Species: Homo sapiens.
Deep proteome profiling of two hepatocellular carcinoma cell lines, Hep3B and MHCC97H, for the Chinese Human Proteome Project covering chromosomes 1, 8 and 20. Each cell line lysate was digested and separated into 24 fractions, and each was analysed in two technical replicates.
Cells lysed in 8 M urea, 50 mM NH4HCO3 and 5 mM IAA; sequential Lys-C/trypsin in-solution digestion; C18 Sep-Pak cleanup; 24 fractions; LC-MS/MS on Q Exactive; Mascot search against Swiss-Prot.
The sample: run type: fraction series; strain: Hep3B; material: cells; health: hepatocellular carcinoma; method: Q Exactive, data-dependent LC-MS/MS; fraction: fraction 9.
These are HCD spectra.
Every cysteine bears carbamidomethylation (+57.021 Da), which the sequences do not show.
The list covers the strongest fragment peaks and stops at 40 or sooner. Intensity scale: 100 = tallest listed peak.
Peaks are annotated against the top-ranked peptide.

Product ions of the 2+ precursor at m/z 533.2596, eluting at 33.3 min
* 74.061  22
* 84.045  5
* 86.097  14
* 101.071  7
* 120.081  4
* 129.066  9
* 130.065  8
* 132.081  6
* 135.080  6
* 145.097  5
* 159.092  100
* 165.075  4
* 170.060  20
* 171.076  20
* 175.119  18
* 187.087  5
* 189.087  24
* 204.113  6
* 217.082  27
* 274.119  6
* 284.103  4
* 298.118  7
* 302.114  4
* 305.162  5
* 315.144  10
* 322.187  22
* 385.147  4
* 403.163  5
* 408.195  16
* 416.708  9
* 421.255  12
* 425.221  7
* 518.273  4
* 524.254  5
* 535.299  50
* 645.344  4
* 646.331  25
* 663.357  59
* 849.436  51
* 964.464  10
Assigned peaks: 175.12: y1 | 322.19: y2 | 421.26: y3 | 535.30: y4 | 663.36: y5 | 849.44: y6 | 425.22: y6(2+) | 964.46: y7 | 217.08: b2 | 403.16: b3 | 305.16: y2-17 | 518.27: y4-17 | 646.33: y5-17 | 416.71: y6-17(2+) | 385.15: b3-18 | 74.06: a1 | 189.09: a2 | 524.25: p-18(2+) | 274.12: int DW-28 | 302.11: int DW | 315.14: int WQ | 84.05: immonium Q-17 | 101.07: immonium Q | 120.08: immonium F | 159.09: immonium W
Leading candidate: TDWQNVFR, near certain, 99%
Elemental formula: C48H68N14O14 | Monoisotopic mass: 1064.5039 Da | Precursor mass error: +0.7 ppm | Backbone bonds with an ion: 7 of 7 | Source protein: Programmed cell death protein 6 (PDCD6, O75340) | Location: 93-100